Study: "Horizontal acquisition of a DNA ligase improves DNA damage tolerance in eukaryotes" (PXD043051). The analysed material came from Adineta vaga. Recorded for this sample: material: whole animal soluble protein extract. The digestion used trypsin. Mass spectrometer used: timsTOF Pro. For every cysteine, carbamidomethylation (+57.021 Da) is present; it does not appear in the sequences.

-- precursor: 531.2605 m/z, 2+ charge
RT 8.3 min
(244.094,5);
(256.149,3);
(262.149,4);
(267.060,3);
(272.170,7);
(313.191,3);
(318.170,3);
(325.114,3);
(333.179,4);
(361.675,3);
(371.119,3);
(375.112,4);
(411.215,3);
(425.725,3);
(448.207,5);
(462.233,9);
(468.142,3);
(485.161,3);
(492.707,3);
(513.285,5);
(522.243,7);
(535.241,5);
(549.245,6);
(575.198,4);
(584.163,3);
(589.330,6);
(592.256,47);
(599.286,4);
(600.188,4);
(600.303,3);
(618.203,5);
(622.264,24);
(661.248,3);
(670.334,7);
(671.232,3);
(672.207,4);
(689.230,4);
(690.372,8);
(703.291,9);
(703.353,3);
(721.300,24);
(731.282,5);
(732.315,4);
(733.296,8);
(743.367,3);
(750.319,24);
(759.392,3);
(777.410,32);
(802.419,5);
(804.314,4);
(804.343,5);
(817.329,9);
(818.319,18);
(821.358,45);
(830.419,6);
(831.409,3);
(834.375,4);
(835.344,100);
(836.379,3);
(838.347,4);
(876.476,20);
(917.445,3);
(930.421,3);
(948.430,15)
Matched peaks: 333.179 y3 +DAK, 448.207 y4 +D, 535.241 y5 +S, 592.256 y6 +G, 721.300 y7 +E, 835.344 y8 +N, 948.430 y9 +I, 703.291 y7-H2O, 817.329 y8-H2O, 818.319 y8-NH3, 930.421 y9-H2O, 244.094 internal NE
Candidate: IINEGSDDAK
Probability correct: 99%
Formula: C43H72N12O19 | Calculated monoisotopic mass: 1060.5037 Da | Matched intensity: 42% | Backbone bonds with an ion: 7 of 9 | Precursor neutral mass: 1060.506 Da